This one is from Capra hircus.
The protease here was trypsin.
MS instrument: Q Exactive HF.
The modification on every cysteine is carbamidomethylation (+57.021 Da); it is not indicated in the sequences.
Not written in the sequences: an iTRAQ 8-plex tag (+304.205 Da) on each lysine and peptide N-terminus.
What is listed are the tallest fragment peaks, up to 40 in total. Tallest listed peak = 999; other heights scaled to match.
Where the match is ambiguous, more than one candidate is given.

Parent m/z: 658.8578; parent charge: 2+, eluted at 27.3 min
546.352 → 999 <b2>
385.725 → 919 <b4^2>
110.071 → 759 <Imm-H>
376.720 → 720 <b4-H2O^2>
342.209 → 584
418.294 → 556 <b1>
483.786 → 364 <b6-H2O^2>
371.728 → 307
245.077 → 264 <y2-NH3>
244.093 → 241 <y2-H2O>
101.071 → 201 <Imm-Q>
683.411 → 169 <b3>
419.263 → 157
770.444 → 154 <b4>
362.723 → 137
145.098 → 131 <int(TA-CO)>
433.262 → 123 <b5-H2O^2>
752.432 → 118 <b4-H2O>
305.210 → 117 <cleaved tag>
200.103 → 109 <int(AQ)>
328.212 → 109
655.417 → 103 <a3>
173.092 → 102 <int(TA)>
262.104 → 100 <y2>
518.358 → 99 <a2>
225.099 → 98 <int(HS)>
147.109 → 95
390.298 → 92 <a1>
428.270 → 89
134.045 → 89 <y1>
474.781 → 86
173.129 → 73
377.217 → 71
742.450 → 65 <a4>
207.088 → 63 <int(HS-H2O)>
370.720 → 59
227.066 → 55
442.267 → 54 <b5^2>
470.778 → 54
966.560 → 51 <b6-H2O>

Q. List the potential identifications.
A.
1) IQHSITAQD (99%)

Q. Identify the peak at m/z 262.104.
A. You are looking at y2 at m/z 262.104, which corresponds to the last 2 residues (QD), charge 1+.

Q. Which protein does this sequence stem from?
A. Nuclear transport factor 2 (NUTF2, A0A452G0Y9), residues 64 to 72.

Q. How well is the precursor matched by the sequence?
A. Computed m/z 658.8592, giving -2.2 ppm error.